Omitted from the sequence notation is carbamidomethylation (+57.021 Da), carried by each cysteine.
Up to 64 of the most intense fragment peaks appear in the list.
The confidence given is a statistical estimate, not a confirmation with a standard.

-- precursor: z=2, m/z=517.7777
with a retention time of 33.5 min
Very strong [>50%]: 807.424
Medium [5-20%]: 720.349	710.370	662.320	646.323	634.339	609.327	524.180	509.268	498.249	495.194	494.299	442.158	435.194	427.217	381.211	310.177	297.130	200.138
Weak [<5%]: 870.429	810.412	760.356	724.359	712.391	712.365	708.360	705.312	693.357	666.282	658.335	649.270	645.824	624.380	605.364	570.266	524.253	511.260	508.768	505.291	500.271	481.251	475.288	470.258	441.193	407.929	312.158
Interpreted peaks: {"a2": 200.14, "y2": 310.18, "y3": 381.21, "internal PTDL": 427.22, "y4": 494.30, "precursor-H2O++": 508.77, "precursor-NH3++": 509.27, "y5": 609.33, "y6-NH3": 693.36, "b7-NH3": 708.36, "y6": 710.37, "y7": 807.42, "b8-H2O": 870.43}
Potential peptides:
1. QVPTDLAYK 0.99
Theoretical neutral mass: 1033.5444 Da
Mass error: -3.4 ppm
Intensity explained: 57%
Bond coverage: 6 of 8
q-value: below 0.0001
Neutral mass: 1033.541 Da
Order taken from the database: Q1-V2, Y8-K9

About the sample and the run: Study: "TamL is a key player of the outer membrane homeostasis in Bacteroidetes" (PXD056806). Species sampled: Flavobacterium johnsoniae. Sample conditions: medium: CYE medium. Proteins were subjected to digestion with trypsin. Run on timsTOF Pro.